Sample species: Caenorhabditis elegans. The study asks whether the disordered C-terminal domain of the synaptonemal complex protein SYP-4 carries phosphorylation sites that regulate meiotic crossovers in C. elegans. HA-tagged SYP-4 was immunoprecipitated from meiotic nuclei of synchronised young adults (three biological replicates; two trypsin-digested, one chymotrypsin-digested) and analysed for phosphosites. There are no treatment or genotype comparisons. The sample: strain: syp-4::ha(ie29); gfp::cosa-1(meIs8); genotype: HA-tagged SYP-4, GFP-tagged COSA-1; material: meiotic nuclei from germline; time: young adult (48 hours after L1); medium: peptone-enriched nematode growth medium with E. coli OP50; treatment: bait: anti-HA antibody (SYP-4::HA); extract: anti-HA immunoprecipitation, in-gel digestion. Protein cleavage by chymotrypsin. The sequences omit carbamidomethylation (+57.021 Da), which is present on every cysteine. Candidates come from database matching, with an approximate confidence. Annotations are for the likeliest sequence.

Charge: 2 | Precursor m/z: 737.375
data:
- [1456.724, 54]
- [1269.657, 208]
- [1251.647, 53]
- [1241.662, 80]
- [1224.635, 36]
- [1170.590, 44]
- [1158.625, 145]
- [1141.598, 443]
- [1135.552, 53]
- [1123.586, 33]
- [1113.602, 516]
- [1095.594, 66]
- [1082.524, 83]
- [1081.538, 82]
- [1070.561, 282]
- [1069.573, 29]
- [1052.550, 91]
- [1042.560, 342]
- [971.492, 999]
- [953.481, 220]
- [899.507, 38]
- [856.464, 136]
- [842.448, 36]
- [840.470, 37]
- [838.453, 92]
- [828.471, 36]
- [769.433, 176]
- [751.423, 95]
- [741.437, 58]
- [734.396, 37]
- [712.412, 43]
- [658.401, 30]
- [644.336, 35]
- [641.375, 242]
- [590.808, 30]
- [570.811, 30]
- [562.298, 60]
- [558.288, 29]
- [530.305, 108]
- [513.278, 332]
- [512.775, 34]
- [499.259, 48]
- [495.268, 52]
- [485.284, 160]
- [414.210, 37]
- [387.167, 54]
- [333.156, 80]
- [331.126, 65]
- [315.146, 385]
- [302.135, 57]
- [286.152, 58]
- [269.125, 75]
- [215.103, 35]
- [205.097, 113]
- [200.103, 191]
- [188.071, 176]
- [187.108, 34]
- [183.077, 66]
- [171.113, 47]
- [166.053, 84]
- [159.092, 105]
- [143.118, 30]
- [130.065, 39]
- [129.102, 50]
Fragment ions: 205.097 = y1+ +W; 333.156 = y2+ +Q; 286.152 = b2+ +ER; 414.210 = b4+ +AG; 513.278 = b5+ +V; 641.375 = b6+ +K; 769.433 = b7+ +Q; 856.464 = b8+ +S; 971.492 = b9+ +D; 1070.561 = b10+ +V; 1141.598 = b11+ +A; 1269.657 = b12+ +Q; 315.146 = y2-H2O+; 387.167 = y3-NH3+; 1170.590 = y11-H2O+; 269.125 = b2-NH3+; 495.268 = b5-H2O+; 751.423 = b7-H2O+; 838.453 = b8-H2O+; 953.481 = b9-H2O+; 1052.550 = b10-H2O+; 1123.586 = b11-H2O+; 562.298 = b11-H2O++; 1251.647 = b12-H2O+; 485.284 = a5+; 741.437 = a7+; 828.471 = a8+; 1042.560 = a10+; 1113.602 = a11+; 1241.662 = a12+; 143.118 = internal-VA-CO; 171.113 = internal-VA; 187.108 = internal-DV-CO; 200.103 = internal-AQ; 215.103 = internal-DV; 302.135 = internal-SDV; 331.126 = internal-QSD; 159.092 = immonium W
Potential peptides: {"ERAGVKQSDVAQW": 0.99}
Modifications: none
Calculated mass: 1472.7372 Da
Explained intensity: 80%
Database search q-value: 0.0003
Protein's organism: Caenorhabditis elegans
Neutral mass: 1472.735 Da